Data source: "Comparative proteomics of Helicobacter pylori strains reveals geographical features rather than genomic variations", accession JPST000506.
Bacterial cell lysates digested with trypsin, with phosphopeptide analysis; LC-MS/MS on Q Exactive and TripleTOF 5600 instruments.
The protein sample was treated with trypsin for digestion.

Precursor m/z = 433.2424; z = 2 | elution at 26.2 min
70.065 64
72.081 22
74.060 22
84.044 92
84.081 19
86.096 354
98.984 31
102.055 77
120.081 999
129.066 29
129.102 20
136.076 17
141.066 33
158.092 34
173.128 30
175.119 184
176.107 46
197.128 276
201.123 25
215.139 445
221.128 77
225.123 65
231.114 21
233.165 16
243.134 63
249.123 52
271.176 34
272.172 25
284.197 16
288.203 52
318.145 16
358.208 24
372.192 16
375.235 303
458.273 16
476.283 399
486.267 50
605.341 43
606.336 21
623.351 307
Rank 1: ELFTSLR [99%]
PTMs: none
Chemical formula: C39H64N10O12
Calculated monoisotopic mass: 864.4705 Da
Share of listed intensity explained: 84%
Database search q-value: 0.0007
Protein: Phosphogluconate dehydratase (edd, P56111)
Position in protein: 585-591
Species: Helicobacter pylori
Stretches of unproven order: E1-L2
Interpreted peaks:
74.060: immonium T
84.044: immonium E-H2O
86.096: immonium L/I
102.055: a1
120.081: immonium F
158.092: y1-NH3
173.128: internal SL-CO
175.119: y1
201.123: internal SL
215.139: a2
221.128: internal FT-CO
225.123: b2-H2O
231.114: internal FT-H2O
243.134: b2
249.123: internal FT
271.176: y2-NH3
288.203: y2
358.208: y3-NH3
372.192: b3-H2O
375.235: y3
458.273: y4-H2O
476.283: y4
605.341: y5-H2O
623.351: y5